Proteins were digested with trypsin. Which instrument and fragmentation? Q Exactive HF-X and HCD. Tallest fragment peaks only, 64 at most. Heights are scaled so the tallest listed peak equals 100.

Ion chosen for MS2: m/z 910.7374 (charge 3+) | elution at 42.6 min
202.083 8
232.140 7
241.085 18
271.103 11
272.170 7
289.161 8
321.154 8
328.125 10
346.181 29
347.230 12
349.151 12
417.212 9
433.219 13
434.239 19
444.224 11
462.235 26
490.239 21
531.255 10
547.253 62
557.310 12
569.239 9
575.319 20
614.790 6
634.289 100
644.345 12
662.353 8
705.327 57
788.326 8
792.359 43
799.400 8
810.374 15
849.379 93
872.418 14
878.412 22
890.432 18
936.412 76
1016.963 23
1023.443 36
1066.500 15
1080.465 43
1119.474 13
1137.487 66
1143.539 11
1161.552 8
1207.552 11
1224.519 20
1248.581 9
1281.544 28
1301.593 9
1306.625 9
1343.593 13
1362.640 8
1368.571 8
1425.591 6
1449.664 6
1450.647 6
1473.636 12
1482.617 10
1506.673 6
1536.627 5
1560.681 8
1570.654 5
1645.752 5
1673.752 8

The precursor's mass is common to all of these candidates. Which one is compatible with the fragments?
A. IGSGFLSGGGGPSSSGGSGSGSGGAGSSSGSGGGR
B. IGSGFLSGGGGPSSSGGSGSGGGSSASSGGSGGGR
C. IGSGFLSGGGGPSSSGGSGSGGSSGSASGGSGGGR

Option C: IGSGFLSGGGGPSSSGGSGSGGSSGSASGGSGGGR.

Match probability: 99%
Identified fragments: 232.140 [y2], 289.161 [y3], 346.181 [y4], 433.219 [y5], 490.239 [y6], 547.253 [y7], 634.289 [y8], 705.327 [y9], 792.359 [y10], 849.379 [y11], 936.412 [y12], 1023.443 [y13], 1080.465 [y14], 1137.487 [y15], 1224.519 [y16], 1281.544 [y17], 1368.571 [y18], 1425.591 [y19], 1482.617 [y20], 462.235 [b5], 575.319 [b6], 662.353 [b7], 890.432 [b11], 1161.552 [b14], 1248.581 [b15], 1362.640 [b17], 1449.664 [b18], 1506.673 [b19], 1119.474 [y15-H2O], 444.224 [b5-H2O], 557.310 [b6-H2O], 644.345 [b7-H2O], 872.418 [b11-H2O], 1143.539 [b14-H2O], 434.239 [a5], 202.083 [int. GSG], 349.151 [int. GSGF]